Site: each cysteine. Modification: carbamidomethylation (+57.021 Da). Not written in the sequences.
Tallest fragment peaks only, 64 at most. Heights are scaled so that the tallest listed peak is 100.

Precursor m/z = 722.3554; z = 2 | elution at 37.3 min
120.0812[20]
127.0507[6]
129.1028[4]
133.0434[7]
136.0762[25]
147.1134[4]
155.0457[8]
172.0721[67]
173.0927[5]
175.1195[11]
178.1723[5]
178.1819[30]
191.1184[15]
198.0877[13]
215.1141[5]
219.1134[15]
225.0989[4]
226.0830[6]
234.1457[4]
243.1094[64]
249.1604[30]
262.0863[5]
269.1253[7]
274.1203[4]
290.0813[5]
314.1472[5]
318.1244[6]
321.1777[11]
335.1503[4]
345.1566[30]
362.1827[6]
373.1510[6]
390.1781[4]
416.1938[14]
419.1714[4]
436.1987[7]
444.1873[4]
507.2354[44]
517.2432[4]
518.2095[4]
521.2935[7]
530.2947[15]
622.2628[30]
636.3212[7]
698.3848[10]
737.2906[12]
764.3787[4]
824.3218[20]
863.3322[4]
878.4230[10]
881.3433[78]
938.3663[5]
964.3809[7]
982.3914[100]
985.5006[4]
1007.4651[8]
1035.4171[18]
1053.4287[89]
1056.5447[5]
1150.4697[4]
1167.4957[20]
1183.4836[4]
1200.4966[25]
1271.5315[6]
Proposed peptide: EESLATDPAPGTQK, probability 90%
Molecular formula: C60H98N16O25; Calculated mass: 1442.6889 Da; Precursor mass error: +5.1 ppm; Matched intensity: 4%; Source protein: Isoform 7 of PALM2-AKAP2 fusion protein (Pakap, O54931-7); Position in protein: 353-366; Observed mass: 1442.696 Da; Order not shown by the fragments: E1-L4, A5-D7, P8-A9, P10-Q13
Ions assigned:
  147.11 y1
  530.29 y5
  698.38 y7
  985.50 y10
  129.10 y1-H2O
  318.12 a3
Probably mixed in: GNAFATGSDDATCR (2+, m/z 721.80): b2 172.07, y1 175.12, b3 243.11, y2 335.15, b4 390.18, y3 436.20, y4 507.24, y5 622.26, y6 737.29, y7 824.32, y8 881.34, y9 982.39, y10 1053.43, y11 1200.50, y12 1271.53

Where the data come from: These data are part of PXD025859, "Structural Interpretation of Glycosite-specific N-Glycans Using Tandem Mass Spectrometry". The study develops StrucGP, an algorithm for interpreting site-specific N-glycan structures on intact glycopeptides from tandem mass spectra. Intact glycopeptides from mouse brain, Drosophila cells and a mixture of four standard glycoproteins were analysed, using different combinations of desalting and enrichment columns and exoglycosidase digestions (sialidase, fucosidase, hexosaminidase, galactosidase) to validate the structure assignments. Proteolytic enzyme: trypsin. How were the spectra acquired? On Orbitrap Fusion Lumos, using HCD.